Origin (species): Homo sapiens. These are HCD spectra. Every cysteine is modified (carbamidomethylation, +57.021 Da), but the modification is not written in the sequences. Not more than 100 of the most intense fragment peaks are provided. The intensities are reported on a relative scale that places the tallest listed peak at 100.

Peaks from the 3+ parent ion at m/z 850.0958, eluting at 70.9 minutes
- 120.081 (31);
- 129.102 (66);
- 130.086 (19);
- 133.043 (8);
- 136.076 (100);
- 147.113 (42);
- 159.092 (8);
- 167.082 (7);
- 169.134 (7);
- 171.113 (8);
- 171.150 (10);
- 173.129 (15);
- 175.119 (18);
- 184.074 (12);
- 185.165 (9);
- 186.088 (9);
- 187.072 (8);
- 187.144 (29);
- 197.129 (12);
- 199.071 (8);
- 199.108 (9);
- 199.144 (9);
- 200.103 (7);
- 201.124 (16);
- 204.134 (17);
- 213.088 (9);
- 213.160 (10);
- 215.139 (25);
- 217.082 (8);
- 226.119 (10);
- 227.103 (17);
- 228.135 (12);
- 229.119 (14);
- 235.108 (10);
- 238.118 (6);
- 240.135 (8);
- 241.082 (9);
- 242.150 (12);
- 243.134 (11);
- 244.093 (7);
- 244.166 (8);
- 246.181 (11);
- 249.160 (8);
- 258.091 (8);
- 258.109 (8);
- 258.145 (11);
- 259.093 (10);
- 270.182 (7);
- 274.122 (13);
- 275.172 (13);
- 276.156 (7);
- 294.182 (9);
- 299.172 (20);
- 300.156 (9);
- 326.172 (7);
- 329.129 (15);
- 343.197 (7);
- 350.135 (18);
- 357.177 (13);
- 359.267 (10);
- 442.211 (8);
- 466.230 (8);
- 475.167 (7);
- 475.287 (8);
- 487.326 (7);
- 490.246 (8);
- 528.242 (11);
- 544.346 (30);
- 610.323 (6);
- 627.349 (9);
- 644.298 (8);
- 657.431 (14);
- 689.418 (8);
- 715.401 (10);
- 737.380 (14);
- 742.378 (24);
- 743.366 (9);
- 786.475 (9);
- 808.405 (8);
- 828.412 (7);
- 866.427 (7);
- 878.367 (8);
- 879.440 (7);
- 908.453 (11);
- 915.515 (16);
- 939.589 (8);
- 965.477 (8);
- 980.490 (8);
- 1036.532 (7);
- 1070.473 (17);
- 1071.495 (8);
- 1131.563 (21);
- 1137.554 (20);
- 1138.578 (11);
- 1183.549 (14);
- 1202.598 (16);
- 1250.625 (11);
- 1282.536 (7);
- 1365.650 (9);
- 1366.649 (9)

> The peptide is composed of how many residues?
23 residues.

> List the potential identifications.
1. TLQGNLDPCALYASEEEIGQLVK	99%

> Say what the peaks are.
y1-H2O+ (129.102); y1-NH3+ (130.086); imm(C(cam)) (133.043); imm(Y) (136.076); y1+ (147.113); a2+ (187.144); b2-H2O+ (197.129); b2+ (215.139); y4++ (244.166); y2+ (246.181); int. LQG (299.172); int. EIG (300.156); b3-NH3+ (326.172); int. PCA (329.129); b3+ (343.197); y3+ (359.267); int. PCAL (442.211); int. SEEE (475.167); y4+ (487.326); y5+ (544.346); b6-NH3+ (610.323); b6+ (627.349); y6+ (657.431); b7+ (742.378); y7+ (786.475); y8+ (915.515)

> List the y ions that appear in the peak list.
y1, y2, y3, y4, y5, y6, y7 and y8.